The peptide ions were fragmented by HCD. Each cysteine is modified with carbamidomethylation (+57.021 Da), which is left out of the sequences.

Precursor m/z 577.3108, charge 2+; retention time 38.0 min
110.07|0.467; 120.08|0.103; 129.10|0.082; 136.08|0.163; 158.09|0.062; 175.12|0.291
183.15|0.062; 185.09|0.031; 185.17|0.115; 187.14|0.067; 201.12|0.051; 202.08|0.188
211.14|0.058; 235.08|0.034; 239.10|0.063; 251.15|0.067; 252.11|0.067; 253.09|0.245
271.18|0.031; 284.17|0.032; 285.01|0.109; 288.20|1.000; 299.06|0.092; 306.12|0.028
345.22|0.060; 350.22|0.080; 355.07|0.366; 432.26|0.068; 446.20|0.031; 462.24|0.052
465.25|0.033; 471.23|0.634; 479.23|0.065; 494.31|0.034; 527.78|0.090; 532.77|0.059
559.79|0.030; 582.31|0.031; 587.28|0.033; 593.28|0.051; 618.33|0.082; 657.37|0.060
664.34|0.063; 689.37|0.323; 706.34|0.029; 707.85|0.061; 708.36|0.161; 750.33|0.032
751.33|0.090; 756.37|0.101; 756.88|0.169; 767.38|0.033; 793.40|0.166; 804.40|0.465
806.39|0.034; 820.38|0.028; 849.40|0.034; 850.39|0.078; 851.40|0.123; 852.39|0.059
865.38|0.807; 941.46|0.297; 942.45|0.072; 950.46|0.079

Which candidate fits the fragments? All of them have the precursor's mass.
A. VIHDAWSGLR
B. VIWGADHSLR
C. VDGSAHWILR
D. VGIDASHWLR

A, peptide VIHDAWSGLR. How many b and y ions match? 12 for A, 5 for B, 3 for C and 3 for D.

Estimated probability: 99%
Interpreted peaks: 288.20 [y2+]; 471.23 [y8++]; 110.07 [immonium H]; 804.40 [y7+]; 689.37 [y6+]; 941.46 [y8+]; 175.12 [y1+]; 253.09 [internal HD]; 185.17 [a2+]; 527.78 [y9++]; 618.33 [y5+]; 350.22 [b3+]; 432.26 [y4+]; 251.15 [internal IH]; 158.09 [y1-NH3+]; 345.22 [y3+]; 465.25 [b4+]; 271.18 [y2-NH3+]